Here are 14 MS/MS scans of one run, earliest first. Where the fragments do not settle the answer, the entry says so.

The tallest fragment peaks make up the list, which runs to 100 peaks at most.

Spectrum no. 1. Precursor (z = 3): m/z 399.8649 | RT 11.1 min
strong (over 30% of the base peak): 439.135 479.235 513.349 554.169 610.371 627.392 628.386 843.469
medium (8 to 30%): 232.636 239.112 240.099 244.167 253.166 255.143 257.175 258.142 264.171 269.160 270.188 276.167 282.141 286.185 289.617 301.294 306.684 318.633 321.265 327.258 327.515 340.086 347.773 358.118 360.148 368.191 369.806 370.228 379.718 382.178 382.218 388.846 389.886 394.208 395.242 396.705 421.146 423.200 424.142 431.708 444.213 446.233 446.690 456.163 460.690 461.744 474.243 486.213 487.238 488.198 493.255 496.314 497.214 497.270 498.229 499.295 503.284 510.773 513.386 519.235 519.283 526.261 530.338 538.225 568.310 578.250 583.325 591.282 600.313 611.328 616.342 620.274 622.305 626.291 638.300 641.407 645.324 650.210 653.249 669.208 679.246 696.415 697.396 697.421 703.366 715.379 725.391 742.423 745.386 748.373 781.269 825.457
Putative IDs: {"C(cam)GHTN(deam)NLRPK": "80%", "C(cam)GHTNN(deam)LRPK": "15%"}
Source protein: Ubiquitin-ribosomal protein eL40 fusion protein (UBA52, P62987)
Measured neutral mass: 1196.573 Da
Assigned peaks for the leading candidate:
* 244.167 = y2
* 513.349 = y4
* 257.175 = y4^2+
* 627.392 = y5
* 742.423 = y6
* 843.469 = y7
* 327.515 = y8^3+
* 519.283 = y9^2+
* 456.163 = b4
* 610.371 = y5-17
* 725.391 = y6-17
* 825.457 = y7-18
* 510.773 = y9-17^2+
* 554.169 = b5-17

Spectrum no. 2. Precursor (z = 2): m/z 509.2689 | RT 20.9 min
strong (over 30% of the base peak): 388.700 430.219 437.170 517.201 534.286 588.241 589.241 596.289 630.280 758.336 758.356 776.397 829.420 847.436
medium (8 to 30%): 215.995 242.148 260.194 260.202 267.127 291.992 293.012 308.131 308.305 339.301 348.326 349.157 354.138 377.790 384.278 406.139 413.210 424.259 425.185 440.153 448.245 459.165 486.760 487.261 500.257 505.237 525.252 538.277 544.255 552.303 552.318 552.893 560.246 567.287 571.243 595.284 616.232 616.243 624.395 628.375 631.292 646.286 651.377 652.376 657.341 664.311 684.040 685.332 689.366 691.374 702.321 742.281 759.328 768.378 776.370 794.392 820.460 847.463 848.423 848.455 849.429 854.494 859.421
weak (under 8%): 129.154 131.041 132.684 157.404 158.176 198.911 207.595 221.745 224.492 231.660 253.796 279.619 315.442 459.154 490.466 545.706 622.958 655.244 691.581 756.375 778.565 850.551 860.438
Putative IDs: {"(cam)-LASHEYLK": "85%"}
Modified residues: carbamidomethylation on the N-terminus
Precursor error: -5.7 ppm
Source protein: Lactadherin (MFGE8, Q08431)
Measured neutral mass: 1016.523 Da
Assigned peaks:
* 260.194 = y2
* 552.303 = y4
* 689.366 = y5
* 776.397 = y6
* 388.700 = y6^2+
* 847.436 = y7
* 242.148 = b2
* 595.284 = b5
* 758.356 = b6
* 534.286 = y4-18
* 829.420 = y7-18
* 567.287 = a5
* 500.257 = parent-18^2+
* 517.201 = internal-SHEY

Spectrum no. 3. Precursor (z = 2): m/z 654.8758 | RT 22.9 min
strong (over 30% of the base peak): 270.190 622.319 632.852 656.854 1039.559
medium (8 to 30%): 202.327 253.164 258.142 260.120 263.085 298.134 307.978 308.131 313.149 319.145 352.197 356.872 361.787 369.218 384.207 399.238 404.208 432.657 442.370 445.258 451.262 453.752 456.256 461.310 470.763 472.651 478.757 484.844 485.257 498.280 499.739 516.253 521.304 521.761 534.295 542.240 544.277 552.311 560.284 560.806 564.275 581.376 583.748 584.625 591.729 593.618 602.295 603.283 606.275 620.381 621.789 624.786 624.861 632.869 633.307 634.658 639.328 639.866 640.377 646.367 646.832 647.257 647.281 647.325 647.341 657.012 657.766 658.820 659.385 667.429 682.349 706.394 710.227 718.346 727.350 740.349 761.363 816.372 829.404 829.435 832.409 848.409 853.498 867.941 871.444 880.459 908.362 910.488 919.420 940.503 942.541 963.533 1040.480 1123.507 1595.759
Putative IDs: {"IRPITTGNSPPR": "50%"}
Measured neutral mass: 1307.737 Da
Assigned peaks:
* 369.218 = y3
* 456.256 = y4
* 829.404 = y8
* 1039.559 = y10
* 270.190 = b2
* 581.376 = b5
* 853.498 = b8
* 940.503 = b9
* 470.763 = b9^2+
* 352.197 = y3-17
* 253.164 = b2-17
* 646.367 = parent-17^2+

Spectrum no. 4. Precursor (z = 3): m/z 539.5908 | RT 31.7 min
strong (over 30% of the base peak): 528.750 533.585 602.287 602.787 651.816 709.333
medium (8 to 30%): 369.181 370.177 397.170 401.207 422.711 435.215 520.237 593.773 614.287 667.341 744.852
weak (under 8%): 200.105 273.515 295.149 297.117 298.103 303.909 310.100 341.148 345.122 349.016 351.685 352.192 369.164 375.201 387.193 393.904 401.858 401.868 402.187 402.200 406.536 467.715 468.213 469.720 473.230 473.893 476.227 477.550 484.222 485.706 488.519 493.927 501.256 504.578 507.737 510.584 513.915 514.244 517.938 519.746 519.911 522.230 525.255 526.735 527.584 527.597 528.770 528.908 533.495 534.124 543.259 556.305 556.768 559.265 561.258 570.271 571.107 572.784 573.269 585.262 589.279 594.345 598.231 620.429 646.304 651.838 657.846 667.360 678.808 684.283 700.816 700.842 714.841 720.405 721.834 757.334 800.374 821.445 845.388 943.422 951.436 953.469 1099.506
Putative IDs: {"QADVFPDRDH(cam)FGR": "60%", "QADVFPDRD(cam)HFGR": "10%"}
Measured neutral mass: 1615.751 Da
Assigned peaks for the leading candidate:
* 422.711 = y6^2+
* 528.750 = y8^2+
* 602.287 = y9^2+
* 651.816 = y10^2+
* 709.333 = y11^2+
* 744.852 = y12^2+
* 200.105 = b2
* 561.258 = b5
* 721.834 = b12^2+
* 519.746 = y8-18^2+
* 520.237 = y8-17^2+
* 593.773 = y9-17^2+
* 700.816 = y11-17^2+
* 297.117 = b3-18
* 298.103 = b3-17
* 397.170 = b4-17
* 543.259 = b5-18
* 533.585 = parent-18^3+
* 602.787 = y9^2+ 13C

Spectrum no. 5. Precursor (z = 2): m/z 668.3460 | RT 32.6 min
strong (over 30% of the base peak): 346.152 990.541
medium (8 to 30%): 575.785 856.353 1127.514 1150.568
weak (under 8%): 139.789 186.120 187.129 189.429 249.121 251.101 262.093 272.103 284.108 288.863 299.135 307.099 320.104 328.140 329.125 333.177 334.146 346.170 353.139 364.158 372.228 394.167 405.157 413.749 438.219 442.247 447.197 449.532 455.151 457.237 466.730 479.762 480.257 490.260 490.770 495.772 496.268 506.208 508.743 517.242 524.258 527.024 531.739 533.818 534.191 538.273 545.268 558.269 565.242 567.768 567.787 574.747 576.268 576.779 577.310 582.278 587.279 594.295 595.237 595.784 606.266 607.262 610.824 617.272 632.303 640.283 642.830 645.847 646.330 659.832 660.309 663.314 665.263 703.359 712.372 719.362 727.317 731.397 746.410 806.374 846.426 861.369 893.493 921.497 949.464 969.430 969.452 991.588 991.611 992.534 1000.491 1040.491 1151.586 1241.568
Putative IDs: {"(cam)-KC(cam)PFTGNVSIR": "75%", "K(cam)C(cam)PFTGNVSIR": "15%"}
Source protein: Small ribosomal subunit protein uS17 (RPS11, P62280)
Measured neutral mass: 1334.677 Da
Assigned peaks for the leading candidate:
* 746.410 = y7
* 893.493 = y8
* 990.541 = y9
* 495.772 = y9^2+
* 1150.568 = y10
* 575.785 = y10^2+
* 186.120 = b1
* 346.152 = b2
* 346.170 = b5^2+
* 328.140 = b2-18
* 329.125 = b2-17
* 659.832 = parent-17^2+
* 249.121 = internal-FT
* 405.157 = internal-C(cam)PF
* 506.208 = internal-C(cam)PFT
* 517.242 = internal-PFTGN

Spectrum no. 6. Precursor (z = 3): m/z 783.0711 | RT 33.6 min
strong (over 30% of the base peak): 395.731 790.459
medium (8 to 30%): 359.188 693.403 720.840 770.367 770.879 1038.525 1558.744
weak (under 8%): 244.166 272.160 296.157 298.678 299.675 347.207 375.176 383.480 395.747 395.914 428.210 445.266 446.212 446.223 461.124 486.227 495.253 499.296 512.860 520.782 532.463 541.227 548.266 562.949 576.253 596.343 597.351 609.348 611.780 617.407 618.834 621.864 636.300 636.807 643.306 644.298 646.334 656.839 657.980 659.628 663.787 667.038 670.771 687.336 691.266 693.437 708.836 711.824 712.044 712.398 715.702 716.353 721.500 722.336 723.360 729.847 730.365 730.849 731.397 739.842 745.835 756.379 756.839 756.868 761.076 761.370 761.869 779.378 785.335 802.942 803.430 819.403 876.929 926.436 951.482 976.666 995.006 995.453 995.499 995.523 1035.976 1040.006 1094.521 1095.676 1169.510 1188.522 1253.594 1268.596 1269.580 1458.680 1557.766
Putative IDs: {"(cam)-TLSSPSNRPSGETSVPPPPAVGR": "25%"}
Measured neutral mass: 2346.191 Da
Assigned peaks:
* 499.296 = y5
* 596.343 = y6
* 298.678 = y6^2+
* 693.403 = y7
* 347.207 = y7^2+
* 790.459 = y8
* 395.731 = y8^2+
* 445.266 = y9^2+
* 951.482 = y19^2+
* 995.006 = y20^2+
* 1038.525 = y21^2+
* 272.160 = b2
* 359.188 = b3
* 446.223 = b4
* 1458.680 = b14
* 729.847 = b14^2+
* 1557.766 = b15
* 779.378 = b15^2+
* 428.210 = b4-18
* 720.840 = b14-18^2+
* 770.367 = b15-18^2+
* 819.403 = b16-17^2+
* 244.166 = a2

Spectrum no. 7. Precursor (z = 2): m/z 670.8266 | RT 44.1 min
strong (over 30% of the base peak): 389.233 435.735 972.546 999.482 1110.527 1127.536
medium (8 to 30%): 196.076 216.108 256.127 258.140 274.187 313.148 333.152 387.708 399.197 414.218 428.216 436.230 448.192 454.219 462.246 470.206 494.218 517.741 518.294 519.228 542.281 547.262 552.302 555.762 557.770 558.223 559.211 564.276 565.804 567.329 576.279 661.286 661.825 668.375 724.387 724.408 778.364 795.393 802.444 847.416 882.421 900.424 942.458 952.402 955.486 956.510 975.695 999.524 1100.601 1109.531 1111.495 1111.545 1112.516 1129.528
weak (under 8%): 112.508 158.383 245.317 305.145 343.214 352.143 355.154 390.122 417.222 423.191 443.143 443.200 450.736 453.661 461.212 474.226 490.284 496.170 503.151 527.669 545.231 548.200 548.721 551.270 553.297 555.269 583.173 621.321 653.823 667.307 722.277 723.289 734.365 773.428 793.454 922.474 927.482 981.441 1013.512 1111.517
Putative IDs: {"(cam)-GVQGFQDYIEK": "65%"}
Measured neutral mass: 1339.639 Da
Assigned peaks:
* 389.233 = y3
* 552.302 = y4
* 795.393 = y6
* 942.458 = y7
* 999.482 = y8
* 1127.536 = y9
* 564.276 = y9^2+
* 399.197 = b4
* 952.402 = b8
* 778.364 = y6-17
* 1109.531 = y9-18
* 1110.527 = y9-17
* 555.269 = y9-18^2+
* 555.762 = y9-17^2+
* 661.825 = parent-18^2+
* 461.212 = internal-QGFQ

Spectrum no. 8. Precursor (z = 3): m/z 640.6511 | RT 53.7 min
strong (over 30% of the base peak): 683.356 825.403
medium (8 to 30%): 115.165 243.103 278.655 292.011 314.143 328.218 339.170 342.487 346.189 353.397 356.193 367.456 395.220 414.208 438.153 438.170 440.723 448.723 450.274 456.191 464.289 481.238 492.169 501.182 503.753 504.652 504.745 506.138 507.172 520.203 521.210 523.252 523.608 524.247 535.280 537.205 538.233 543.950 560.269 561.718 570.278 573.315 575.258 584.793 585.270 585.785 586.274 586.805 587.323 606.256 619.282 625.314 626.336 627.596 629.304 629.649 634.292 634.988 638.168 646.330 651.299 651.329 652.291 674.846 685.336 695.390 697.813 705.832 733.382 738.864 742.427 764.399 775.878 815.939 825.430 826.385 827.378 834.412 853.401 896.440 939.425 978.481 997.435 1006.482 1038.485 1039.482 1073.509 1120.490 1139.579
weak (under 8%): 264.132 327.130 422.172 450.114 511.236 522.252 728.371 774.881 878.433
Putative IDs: {"QYYTLLNQAPD(cam)MLHR": "15%", "QYYTLLNQAPDMLH(cam)R": "15%", "QYYTLLNQAPDM(cam)LHR": "10%"}
Measured neutral mass: 1918.931 Da
Assigned peaks for the leading candidate:
* 278.655 = y4^2+
* 825.403 = y6
* 448.723 = y7^2+
* 733.382 = y12^2+
* 503.753 = y8-18^2+
* 438.170 = b3-17
* 538.233 = b4-18
* 652.291 = b5-17
* 764.399 = b6-18
* 878.433 = b7-18
* 264.132 = a2
* 314.143 = internal-NQA
* 356.193 = internal-LNQ

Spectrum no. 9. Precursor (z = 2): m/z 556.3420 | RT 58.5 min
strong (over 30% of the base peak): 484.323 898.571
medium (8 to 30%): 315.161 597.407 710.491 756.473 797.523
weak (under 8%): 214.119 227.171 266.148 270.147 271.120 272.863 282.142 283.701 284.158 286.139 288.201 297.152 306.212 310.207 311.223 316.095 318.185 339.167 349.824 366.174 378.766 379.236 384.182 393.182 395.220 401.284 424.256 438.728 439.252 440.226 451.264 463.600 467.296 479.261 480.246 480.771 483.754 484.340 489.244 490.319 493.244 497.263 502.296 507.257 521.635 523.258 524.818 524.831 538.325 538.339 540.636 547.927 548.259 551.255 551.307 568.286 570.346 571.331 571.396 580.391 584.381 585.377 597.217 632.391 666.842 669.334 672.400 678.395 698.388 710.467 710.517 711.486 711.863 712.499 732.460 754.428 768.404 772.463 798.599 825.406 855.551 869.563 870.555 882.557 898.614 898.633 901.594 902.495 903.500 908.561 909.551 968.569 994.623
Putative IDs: {"(cam)-GVTSILPVLR": "70%"}
Measured neutral mass: 1110.669 Da
Assigned peaks:
* 288.201 = y2
* 484.323 = y4
* 597.407 = y5
* 710.491 = y6
* 797.523 = y7
* 898.571 = y8
* 214.119 = b2
* 467.296 = y4-17
* 490.319 = y9-18^2+
* 297.152 = b3-18

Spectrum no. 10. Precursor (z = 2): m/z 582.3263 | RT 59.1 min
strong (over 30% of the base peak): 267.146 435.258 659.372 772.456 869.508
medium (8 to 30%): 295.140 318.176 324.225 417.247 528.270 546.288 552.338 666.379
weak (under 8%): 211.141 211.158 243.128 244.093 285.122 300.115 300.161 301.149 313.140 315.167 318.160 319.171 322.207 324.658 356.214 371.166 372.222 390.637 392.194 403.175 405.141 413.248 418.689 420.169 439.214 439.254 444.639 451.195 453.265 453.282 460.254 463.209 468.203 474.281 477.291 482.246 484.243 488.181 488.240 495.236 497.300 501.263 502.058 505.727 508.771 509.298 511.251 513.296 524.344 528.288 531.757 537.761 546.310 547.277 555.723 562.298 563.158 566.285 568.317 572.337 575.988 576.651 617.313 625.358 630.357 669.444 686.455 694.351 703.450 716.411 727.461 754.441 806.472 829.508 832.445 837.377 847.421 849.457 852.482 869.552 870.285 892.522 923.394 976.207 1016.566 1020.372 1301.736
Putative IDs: unidentified
Measured neutral mass: 1162.638 Da

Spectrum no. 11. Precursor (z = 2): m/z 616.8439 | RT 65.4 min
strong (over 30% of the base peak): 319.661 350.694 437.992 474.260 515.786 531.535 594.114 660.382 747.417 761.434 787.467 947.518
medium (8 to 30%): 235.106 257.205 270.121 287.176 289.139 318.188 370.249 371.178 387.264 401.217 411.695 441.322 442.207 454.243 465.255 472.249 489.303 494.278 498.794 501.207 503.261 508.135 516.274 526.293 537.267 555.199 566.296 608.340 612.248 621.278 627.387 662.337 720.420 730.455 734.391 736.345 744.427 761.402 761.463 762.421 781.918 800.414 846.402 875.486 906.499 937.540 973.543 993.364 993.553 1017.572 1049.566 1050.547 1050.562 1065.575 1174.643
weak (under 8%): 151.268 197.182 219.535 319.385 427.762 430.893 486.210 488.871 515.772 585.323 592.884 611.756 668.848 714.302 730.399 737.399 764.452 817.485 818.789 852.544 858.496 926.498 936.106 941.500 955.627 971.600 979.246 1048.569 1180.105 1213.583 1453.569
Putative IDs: {"ALTWTC(cam)LLVR": "90%"}
Modified residues: carbamidomethylation on C6
Precursor error: -1.2 ppm
Source protein: Stalled ribosome sensor GCN1 (GCN1, Q92616)
Measured neutral mass: 1231.673 Da
Assigned peaks:
* 387.264 = y3
* 660.382 = y5
* 761.434 = y6
* 947.518 = y7
* 474.260 = y7^2+
* 1048.569 = y8
* 472.249 = b4
* 846.402 = b7
* 370.249 = y3-17
* 465.255 = y7-18^2+
* 515.772 = y8-18^2+
* 516.274 = y8-17^2+
* 454.243 = b4-18
* 941.500 = b8-18
* 608.340 = parent-17^2+
* 401.217 = internal-LTW

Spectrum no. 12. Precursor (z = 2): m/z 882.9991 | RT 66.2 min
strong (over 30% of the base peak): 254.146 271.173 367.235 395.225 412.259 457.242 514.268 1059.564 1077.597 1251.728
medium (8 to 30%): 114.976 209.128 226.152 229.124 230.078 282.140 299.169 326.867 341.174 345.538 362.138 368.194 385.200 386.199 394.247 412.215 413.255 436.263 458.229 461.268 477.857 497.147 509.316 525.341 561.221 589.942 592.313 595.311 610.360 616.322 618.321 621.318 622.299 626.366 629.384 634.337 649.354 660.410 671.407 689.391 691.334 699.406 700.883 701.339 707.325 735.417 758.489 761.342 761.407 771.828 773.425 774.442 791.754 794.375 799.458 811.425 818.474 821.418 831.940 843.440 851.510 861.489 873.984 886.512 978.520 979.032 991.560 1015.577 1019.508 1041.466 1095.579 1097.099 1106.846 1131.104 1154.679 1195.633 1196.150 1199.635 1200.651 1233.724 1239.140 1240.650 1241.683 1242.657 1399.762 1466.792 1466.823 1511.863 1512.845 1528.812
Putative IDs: {"(cam)-QILLYSATFPLSVQK": "70%"}
Measured neutral mass: 1763.984 Da
Assigned peaks:
* 461.268 = y4
* 671.407 = y6
* 818.474 = y7
* 1077.597 = y10
* 1240.650 = y11
* 1466.823 = y13
* 299.169 = b2
* 412.259 = b3
* 525.341 = b4
* 1059.564 = y10-18
* 282.140 = b2-17
* 394.247 = b3-18
* 395.225 = b3-17
* 271.173 = a2
* 873.984 = parent-18^2+

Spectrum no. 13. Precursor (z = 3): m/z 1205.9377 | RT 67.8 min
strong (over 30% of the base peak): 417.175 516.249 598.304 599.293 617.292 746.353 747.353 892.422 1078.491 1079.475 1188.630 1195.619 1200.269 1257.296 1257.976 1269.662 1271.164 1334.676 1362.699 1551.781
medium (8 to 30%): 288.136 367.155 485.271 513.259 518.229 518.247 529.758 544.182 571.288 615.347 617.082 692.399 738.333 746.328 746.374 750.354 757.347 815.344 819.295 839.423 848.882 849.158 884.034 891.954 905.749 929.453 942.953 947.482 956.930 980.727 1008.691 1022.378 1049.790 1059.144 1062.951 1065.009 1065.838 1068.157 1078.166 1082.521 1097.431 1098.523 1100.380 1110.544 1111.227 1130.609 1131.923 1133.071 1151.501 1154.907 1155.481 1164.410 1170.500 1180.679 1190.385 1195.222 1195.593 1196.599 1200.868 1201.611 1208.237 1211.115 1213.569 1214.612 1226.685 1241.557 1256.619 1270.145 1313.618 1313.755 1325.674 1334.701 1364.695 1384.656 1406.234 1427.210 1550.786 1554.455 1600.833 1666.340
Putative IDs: {"(cam)-VMEVTFQGEYPATLVSQGAEIIPSGTEHPVFPK": "40%"}
Measured neutral mass: 3614.791 Da
Assigned peaks:
* 1195.619 = y11
* 598.304 = y11^2+
* 947.482 = y18^2+
* 1269.662 = y24^2+
* 1362.699 = y26^2+
* 1550.786 = y29^2+
* 288.136 = b2
* 417.175 = b3
* 516.249 = b4
* 617.292 = b5
* 892.422 = b7
* 1078.491 = b9
* 1241.557 = b10
* 1130.609 = y22-18^2+
* 1325.674 = y25-17^2+
* 599.293 = b5-18
* 746.353 = b6-18
* 1200.269 = parent-17^3+

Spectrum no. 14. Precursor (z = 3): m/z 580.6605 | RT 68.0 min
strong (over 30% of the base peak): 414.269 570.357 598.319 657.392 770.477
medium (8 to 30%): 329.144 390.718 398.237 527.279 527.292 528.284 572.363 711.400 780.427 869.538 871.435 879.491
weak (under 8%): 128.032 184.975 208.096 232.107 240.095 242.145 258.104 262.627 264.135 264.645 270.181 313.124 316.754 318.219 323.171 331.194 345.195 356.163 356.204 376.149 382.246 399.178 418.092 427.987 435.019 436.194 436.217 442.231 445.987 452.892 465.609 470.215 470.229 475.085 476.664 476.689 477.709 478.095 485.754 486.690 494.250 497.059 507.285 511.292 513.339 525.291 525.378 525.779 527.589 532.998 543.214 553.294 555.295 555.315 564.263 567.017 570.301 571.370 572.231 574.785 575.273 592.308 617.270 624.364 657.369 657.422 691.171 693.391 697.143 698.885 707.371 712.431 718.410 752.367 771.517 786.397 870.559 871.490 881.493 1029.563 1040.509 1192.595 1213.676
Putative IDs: {"(cam)-VLQEALC(cam)VISGVPGLK": "75%"}
Measured neutral mass: 1738.960 Da
Assigned peaks:
* 414.269 = y4
* 513.339 = y5
* 570.357 = y6
* 657.392 = y7
* 770.477 = y8
* 869.538 = y9
* 1029.563 = y10
* 1213.676 = y12
* 270.181 = b2
* 398.237 = b3
* 527.279 = b4
* 598.319 = b5
* 711.400 = b6
* 871.435 = b7
* 693.391 = b6-18
* 329.144 = internal-QEA

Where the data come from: The sample derives from Homo sapiens. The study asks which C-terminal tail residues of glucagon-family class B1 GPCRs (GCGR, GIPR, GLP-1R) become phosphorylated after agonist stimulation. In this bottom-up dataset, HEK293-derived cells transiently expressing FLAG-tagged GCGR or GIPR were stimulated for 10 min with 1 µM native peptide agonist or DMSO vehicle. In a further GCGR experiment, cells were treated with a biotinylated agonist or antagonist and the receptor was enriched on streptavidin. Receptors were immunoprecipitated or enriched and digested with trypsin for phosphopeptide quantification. Digest: trypsin.